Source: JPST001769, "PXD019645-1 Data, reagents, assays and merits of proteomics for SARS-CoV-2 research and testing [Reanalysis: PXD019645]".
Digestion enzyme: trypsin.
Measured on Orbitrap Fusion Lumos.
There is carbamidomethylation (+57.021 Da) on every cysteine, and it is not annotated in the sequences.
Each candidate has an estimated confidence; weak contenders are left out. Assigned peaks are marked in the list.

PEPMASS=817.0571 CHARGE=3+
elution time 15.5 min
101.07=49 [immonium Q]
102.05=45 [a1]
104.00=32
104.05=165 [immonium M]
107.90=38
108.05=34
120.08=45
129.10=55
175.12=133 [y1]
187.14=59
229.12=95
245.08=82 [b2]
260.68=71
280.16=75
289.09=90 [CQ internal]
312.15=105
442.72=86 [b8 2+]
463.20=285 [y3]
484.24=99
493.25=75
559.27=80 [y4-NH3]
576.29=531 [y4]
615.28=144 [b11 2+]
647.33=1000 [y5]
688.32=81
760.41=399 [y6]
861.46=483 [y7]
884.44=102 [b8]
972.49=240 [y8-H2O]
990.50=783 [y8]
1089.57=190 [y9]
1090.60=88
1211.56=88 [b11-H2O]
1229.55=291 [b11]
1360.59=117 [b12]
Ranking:
1) EDPSLKDVEDTMVETIALCQR (very high)
Modifications: only the fixed ones
Molecular formula: C101H169N27O39S2
Calculated mass: 2448.1512 Da
Matched intensity: 85%
Bonds covered: 11 of 20
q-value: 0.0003